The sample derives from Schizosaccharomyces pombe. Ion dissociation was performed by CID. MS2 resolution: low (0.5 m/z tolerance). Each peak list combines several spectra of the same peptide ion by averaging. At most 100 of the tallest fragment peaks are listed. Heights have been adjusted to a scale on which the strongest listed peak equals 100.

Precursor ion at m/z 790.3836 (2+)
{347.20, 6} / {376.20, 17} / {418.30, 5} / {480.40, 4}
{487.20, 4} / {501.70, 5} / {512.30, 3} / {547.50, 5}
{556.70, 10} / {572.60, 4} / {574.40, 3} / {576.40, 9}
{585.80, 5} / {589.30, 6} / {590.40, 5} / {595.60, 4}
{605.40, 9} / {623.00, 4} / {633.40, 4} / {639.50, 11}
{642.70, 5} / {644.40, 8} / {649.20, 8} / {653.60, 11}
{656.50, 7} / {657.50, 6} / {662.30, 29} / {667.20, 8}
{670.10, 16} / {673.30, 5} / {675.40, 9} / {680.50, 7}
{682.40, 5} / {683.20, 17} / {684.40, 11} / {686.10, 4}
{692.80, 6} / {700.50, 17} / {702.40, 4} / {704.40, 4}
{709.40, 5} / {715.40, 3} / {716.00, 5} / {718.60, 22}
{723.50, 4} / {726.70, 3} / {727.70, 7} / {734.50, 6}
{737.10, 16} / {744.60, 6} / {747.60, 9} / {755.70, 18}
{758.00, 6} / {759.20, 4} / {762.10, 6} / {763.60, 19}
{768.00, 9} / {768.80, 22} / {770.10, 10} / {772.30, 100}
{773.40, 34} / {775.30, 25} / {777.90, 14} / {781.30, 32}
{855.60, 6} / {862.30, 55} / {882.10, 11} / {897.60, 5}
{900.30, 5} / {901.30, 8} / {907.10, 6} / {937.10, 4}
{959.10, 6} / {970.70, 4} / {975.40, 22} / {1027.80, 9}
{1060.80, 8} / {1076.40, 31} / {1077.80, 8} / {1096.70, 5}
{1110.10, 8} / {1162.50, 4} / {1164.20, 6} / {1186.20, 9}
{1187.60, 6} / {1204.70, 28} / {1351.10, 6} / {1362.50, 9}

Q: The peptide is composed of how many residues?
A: It contains 14 residues.

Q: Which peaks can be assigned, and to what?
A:
347.20 y3
418.30 y4
662.30 y6
775.30 y7
862.30 y8
975.40 y9
1076.40 y10
1204.70 y11
376.20 b3
605.40 b5
1162.50 b10
1362.50 b12
1187.60 y11-NH3
487.20 b4-NH3
700.50 b6-H2O
901.30 b8-NH3
781.30 precursor-H2O^2

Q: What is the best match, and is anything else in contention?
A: NNFQTLSIDEAEAK (very high)

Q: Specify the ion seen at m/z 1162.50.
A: m/z: 1162.50 | Ion: b10 | Description: the first 10 residues (NNFQTLSIDE), charge 1+

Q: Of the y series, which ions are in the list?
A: y3, y4, y6, y7, y8, y9, y10 and y11.